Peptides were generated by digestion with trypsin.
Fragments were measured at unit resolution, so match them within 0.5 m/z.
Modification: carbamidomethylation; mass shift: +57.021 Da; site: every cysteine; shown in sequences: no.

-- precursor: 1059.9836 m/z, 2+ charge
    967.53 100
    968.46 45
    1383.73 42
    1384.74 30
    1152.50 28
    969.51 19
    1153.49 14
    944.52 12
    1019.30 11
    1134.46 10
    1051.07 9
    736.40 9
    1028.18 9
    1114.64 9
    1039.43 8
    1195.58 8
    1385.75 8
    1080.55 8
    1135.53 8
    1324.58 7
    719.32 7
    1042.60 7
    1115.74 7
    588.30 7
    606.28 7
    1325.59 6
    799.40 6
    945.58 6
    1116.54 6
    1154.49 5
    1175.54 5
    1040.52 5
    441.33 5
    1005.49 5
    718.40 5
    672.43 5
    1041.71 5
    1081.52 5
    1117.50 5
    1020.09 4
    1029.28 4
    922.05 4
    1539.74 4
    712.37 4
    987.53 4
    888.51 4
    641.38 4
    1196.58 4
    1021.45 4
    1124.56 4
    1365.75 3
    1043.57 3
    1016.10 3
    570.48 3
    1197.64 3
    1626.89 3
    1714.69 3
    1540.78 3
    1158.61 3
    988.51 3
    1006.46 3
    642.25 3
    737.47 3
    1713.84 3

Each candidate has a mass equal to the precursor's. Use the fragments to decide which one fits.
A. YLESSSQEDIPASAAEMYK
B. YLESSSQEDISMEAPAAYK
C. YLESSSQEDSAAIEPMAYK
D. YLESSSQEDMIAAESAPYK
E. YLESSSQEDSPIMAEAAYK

Chosen: A (YLESSSQEDIPASAAEMYK). b and y ions matched: 15 for A, 10 for B, 9 for C, 8 for D and 8 for E.

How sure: high, 99%
Labelled peaks: y3 = 441.33 | y5 = 641.38 | y6 = 712.37 | y7 = 799.40 | y9 = 967.53 | y10 = 1080.55 | y11 = 1195.58 | y12 = 1324.58 | y14 = 1539.74 | y16 = 1713.84 | y17 2+ = 922.05 | b9 = 1039.43 | b10 = 1152.50 | b9-H2O = 1021.45 | b10-H2O = 1134.46 | a10 = 1124.56 | precursor-H2O 2+ = 1051.07 | y9 M+1 = 968.46 | b9 M+1 = 1040.52 | y10 M+1 = 1081.52 | b10 M+1 = 1153.49 | y11 M+1 = 1196.58 | y12 M+1 = 1325.59 | y14 M+1 = 1540.78 | y16 M+1 = 1714.69